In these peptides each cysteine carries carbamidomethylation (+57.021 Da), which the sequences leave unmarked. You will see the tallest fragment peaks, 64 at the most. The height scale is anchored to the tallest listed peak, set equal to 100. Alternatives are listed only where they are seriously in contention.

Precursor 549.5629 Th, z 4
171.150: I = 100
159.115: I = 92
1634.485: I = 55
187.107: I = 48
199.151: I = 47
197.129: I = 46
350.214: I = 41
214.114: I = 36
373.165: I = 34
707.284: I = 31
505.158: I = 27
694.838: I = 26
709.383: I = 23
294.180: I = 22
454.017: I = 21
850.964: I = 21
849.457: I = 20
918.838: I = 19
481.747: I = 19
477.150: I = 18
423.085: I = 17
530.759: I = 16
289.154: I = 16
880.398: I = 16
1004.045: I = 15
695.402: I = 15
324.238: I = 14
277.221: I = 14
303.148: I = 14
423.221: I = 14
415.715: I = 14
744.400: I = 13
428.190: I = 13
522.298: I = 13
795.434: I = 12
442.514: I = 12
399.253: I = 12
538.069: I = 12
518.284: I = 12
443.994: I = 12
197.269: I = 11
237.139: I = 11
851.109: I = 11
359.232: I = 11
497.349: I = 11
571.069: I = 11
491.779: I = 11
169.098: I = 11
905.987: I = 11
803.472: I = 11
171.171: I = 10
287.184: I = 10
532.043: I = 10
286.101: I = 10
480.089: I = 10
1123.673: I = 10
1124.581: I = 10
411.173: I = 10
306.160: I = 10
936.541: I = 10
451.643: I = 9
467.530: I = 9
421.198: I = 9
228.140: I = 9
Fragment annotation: [(294.180, "y2"), (423.221, "y3"), (709.383, "y6"), (237.139, "y6³⁺"), (694.838, "y11²⁺"), (744.400, "y12²⁺"), (849.457, "y14²⁺"), (905.987, "y15²⁺"), (199.151, "b2"), (171.150, "a2"), (350.214, "IVH internal"), (399.253, "VSVL internal")]
Candidate sequences:
- VVSVLPIVHQDWLTGKEFK, probability 90%
PTMs: none; Chemical formula: C104H163N25O27; Theoretical neutral mass: 2194.2150 Da; Precursor mass error: +3.4 ppm; Explained intensity: 27%; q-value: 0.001; Measured neutral mass: 2194.222 Da; Order not shown by the fragments: S3-V4, P6-I7, H9-L13, T14-K16, F18-K19

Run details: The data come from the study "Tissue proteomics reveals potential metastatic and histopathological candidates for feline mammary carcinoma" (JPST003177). Sample details: organism: Felis catus; health: feline mammary carcinoma. Peptides were generated by digestion with trypsin.